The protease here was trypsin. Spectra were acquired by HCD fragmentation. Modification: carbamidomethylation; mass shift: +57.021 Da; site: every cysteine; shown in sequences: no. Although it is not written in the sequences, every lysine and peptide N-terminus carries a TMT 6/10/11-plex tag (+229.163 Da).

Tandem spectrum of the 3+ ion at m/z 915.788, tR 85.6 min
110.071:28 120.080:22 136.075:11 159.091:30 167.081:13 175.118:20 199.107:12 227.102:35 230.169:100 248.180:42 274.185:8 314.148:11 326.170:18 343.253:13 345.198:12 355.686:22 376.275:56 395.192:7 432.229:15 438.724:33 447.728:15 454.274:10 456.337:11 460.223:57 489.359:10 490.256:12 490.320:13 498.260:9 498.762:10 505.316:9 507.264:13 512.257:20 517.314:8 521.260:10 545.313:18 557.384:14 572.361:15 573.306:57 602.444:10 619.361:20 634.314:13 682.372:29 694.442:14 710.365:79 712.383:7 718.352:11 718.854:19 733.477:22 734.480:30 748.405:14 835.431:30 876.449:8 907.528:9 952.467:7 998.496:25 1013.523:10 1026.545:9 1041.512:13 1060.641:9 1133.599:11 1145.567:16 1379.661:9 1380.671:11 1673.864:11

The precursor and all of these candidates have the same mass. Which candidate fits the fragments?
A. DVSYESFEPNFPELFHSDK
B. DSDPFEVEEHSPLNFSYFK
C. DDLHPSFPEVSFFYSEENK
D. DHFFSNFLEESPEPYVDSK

Option C.

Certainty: secure, 99%
Annotated peaks: {"230.17": "cleaved tag", "710.37": "b4", "573.31": "b3", "460.22": "b2", "376.28": "y1", "227.10": "internal PE", "438.72": "b6-H2O²⁺", "835.43": "y5", "682.37": "a4", "110.07": "immonium H", "998.50": "y6", "355.69": "b4²⁺", "120.08": "immonium F", "619.36": "y3", "512.26": "b7-H2O²⁺", "718.85": "b11-H2O²⁺ 13C", "545.31": "a3", "326.17": "internal PEV", "1145.57": "y7", "447.73": "b6²⁺", "432.23": "a2", "748.41": "y4", "490.32": "y2", "634.31": "b9²⁺", "1041.51": "b7", "199.11": "internal PE-CO", "345.20": "b1", "718.35": "b11-H2O²⁺", "136.08": "immonium Y", "1380.67": "y9 13C", "1013.52": "a7", "521.26": "b7²⁺", "1379.66": "y9", "876.45": "b6-H2O"}